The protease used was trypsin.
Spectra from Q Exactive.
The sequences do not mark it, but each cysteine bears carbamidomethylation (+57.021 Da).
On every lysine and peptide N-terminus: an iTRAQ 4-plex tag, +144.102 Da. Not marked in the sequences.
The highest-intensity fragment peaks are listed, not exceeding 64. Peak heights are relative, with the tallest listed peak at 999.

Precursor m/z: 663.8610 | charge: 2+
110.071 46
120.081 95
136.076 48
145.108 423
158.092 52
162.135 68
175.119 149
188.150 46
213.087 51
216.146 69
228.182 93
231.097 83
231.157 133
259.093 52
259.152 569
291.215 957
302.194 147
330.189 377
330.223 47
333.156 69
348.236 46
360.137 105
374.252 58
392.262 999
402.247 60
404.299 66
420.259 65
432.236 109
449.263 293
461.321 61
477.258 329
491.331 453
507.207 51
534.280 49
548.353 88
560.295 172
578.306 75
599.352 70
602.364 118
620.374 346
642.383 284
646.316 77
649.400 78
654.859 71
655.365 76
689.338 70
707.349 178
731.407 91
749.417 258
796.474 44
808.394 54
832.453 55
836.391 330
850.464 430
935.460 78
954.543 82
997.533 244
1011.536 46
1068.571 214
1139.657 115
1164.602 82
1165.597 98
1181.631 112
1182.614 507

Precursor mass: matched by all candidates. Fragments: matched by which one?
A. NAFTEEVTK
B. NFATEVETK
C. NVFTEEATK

Chosen: A (NAFTEEVTK). Count the b and y ions that match: 15 for A, 11 for B and 5 for C.

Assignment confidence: 0.99
Peaks accounted for: 120.081 [imm(F)] | 145.108 [cleaved tag] | 213.087 [internal TE-H2O] | 231.097 [internal TE] | 231.157 [a1] | 259.093 [internal EE] | 259.152 [b1] | 291.215 [y1] | 302.194 [a2] | 330.189 [b2] | 374.252 [y2-H2O] | 392.262 [y2] | 449.263 [a3] | 477.258 [b3] | 491.331 [y3] | 507.207 [internal FTEE] | 560.295 [b4-H2O] | 578.306 [b4] | 602.364 [y4-H2O] | 620.374 [y4] | 654.859 [parent-H2O^2+] | 655.365 [parent-H2O^2+ isotope] | 689.338 [b5-H2O] | 707.349 [b5] | 731.407 [y5-H2O] | 749.417 [y5] | 808.394 [a6] | 832.453 [y6-H2O] | 836.391 [b6] | 850.464 [y6] | 935.460 [b7] | 997.533 [y7] | 1068.571 [y8]